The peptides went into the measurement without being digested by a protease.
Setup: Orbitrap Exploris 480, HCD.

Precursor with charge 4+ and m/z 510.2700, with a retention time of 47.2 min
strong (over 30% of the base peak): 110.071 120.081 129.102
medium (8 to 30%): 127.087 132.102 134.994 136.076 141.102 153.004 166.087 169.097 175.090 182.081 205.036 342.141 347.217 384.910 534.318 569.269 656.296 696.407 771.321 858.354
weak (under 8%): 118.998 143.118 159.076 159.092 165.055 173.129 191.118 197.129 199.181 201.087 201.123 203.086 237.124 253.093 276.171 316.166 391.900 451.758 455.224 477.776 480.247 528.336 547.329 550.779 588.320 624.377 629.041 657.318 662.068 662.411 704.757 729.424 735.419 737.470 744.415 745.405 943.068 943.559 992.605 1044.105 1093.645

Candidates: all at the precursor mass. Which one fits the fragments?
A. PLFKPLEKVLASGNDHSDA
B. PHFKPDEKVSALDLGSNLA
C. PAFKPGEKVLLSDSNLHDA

Answer: C

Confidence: 99%
Ions assigned: y3 (342.141); y4 (455.224); y5 (569.269); y6 (656.296); y7 (771.321); y8 (858.354); b2 (169.097); b3 (316.166); b9^2 (477.776); b10^2 (534.318); a2 (141.102); imm H (110.071); imm F (120.081)